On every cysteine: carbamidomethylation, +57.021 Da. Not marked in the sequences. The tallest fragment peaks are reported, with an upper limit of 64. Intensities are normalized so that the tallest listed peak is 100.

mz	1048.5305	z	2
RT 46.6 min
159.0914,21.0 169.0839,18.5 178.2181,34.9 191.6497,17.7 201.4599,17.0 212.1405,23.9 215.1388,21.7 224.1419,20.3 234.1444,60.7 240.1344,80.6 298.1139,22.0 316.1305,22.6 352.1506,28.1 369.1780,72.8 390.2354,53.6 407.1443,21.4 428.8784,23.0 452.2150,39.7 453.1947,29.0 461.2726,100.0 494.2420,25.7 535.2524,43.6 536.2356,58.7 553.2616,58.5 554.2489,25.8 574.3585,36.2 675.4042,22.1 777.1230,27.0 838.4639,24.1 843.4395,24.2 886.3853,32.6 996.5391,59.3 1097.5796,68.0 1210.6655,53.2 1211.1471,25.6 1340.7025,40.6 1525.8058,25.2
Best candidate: [Delta:H(2)C(2)]-VNETTWELTGTYTIAGVSK (85%)
Mods: an acetaldehyde adduct on the N-terminus; Intensity explained: 70%; Cleavages seen: 12 of 18; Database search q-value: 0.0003; Protein: Lipid/polyisoprenoid-binding YceI-like domain-containing protein (Fjoh_1780, A5FJ04); Species: Flavobacterium johnsoniae; Observed mass: 2095.046 Da; Order not shown by the fragments: V1-N2, W6-E7, G10-T11, G16-V17, S18-K19
Interpreted peaks:
- 461.27: y5
- 240.13: b2
- 369.18: b3
- 1097.58: y11
- 234.14: y2
- 996.54: y10
- 553.26: b5-H2O
- 390.24: y4
- 1210.67: y12
- 452.22: b4-H2O
- 574.36: y6
- 886.39: b7
- 453.19: b4-NH3
- 352.15: b3-NH3
- 554.25: b5-NH3
- 1525.81: y14
- 838.46: y8
- 212.14: a2
- 316.13: internal WE
- 675.40: y7
- 215.14: internal LT
- 159.09: immonium W

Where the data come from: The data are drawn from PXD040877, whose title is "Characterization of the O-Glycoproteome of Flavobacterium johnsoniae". The sample under study is from Flavobacterium johnsoniae UW101. Sample details: strain: UW101; extract: SDS-PAGE gel bands, trypsin digest. Proteins were proteolysed with trypsin. The instrument was Orbitrap Fusion Lumos.